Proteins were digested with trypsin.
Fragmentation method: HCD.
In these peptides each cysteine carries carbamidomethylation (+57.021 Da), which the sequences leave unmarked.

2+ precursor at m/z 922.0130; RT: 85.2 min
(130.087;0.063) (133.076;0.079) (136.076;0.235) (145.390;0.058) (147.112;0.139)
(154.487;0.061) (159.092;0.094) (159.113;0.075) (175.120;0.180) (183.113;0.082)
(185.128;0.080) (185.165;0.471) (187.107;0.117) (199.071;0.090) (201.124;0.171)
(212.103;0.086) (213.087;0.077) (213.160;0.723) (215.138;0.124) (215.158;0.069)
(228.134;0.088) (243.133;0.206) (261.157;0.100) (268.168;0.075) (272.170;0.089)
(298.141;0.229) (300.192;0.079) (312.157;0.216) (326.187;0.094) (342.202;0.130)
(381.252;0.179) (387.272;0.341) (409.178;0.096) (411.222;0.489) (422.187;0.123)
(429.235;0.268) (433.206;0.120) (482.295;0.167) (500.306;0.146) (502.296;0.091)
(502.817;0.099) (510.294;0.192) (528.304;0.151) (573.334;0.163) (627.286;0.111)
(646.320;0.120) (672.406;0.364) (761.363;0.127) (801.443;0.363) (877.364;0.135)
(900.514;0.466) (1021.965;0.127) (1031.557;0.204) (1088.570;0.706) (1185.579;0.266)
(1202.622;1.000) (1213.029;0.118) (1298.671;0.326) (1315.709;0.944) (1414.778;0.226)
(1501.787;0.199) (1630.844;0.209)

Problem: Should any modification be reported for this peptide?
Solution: No, none.

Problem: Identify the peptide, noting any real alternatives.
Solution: VLESVLNGMVEVADIVR
How sure: fairly high
Close rivals: n/a

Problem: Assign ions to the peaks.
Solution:
ion	m/z
y1	175.120
y3	387.272
y4	502.296
y5	573.334
y6	672.406
y7	801.443
y8	900.514
y9	1031.557
y10	1088.570
y11	1202.622
y12	1315.709
y13	1414.778
y14	1501.787
y15	1630.844
b2	213.160
b3	342.202
b4	429.235
b5	528.304
y11-17	1185.579
y12-17	1298.671
b4-18	411.222
b5-18	510.294
a2	185.165
a5	500.306
internal-SV-28	159.113
internal-SV	187.107
internal-LE-28	215.138
internal-LN	228.134
internal-LE	243.133
internal-SVL	300.192

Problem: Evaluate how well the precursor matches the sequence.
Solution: The m/z calculates to 922.0033, so the error is +10.5 ppm.